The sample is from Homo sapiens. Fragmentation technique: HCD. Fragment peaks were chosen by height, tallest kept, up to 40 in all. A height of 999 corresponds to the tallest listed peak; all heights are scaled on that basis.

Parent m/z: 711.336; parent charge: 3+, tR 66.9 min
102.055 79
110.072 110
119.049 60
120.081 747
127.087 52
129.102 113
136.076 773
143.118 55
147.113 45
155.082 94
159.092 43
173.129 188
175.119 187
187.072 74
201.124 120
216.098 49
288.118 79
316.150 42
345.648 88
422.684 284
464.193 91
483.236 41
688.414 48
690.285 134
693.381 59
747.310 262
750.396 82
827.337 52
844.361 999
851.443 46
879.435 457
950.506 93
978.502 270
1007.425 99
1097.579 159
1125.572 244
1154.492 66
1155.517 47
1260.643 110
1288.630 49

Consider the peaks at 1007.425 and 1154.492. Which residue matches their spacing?
The gap is 147.067, which matches phenylalanine (F), residue mass 147.068.

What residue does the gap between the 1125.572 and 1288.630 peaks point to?
The two peaks differ by 163.058; this matches tyrosine (Y), residue mass 163.063.

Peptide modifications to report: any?
Yes, it carries carbamidomethylation on C15.

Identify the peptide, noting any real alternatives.
RYYPLGEVFYPGPEC[Carbamidomethyl]ER
Match probability: 0.99

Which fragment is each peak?
immonium E 102.055; immonium F 120.081; internal PG-CO 127.087; immonium Y 136.076; internal PG 155.082; y1 175.119; internal GE 187.072; y4-H2O++ 288.118; y5++ 345.648; y7++ 422.684; y3 464.193; b3 483.236; y5 690.285; y6 747.310; b6 750.396; y7-NH3 827.337; y7 844.361; a7 851.443; b7 879.435; a8 950.506; b8 978.502; y8 1007.425; a9 1097.579; b9 1125.572; y9 1154.492; a10 1260.643; b10 1288.630

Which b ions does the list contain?
b3, b6, b7, b8, b9 and b10.

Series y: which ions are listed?
y1, y3, y5, y6, y7, y8 and y9.

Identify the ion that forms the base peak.
The ion y7 accounts for m/z 844.361: the last 7 residues (PGPECER), charge 1+.